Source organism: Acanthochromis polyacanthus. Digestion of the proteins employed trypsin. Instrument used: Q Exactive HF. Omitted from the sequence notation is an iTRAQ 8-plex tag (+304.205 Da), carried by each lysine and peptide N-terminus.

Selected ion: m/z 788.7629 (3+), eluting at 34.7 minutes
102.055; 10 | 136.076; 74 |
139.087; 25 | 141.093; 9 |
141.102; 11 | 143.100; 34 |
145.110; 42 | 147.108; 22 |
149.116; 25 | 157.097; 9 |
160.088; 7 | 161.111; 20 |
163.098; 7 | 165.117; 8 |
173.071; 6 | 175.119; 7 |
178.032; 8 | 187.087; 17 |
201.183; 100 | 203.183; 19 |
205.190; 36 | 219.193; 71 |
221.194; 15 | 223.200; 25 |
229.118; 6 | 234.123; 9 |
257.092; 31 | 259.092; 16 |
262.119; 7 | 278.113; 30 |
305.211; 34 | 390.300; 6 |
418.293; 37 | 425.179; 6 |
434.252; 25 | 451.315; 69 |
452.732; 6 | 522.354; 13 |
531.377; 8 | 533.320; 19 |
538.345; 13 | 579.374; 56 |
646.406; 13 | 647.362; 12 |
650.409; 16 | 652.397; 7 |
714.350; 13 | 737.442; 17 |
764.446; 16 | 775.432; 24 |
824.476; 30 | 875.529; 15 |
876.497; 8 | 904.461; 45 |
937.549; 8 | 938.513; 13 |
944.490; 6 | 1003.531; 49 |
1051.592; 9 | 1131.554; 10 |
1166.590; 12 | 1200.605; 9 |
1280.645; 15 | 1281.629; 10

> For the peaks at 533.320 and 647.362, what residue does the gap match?
The match is asparagine (N): gap 114.042, residue mass 114.043.

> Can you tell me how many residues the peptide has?
16 residues.

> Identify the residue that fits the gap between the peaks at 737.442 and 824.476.
Gap of 87.034 observed, consistent with residue mass 87.032 for serine (S).

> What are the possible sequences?
EVNQEVYNFLSSAGAK
Confidence in the match: confident, 99%

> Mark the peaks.
y1 at 451.315, y2 at 522.354, y3 at 579.374, y4 at 650.409, y5 at 737.442, y6 at 824.476, y7 at 937.549, b1 at 434.252, b2 at 533.320, b3 at 647.362, b5 at 904.461, b6 at 1003.531, b7 at 1166.590, b8 at 1280.645, internal YNF at 425.179, E immonium at 102.055, Y immonium at 136.076, whole tag at 305.211

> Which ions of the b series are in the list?
b1, b2, b3, b5, b6, b7 and b8.

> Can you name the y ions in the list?
y1, y2, y3, y4, y5, y6 and y7.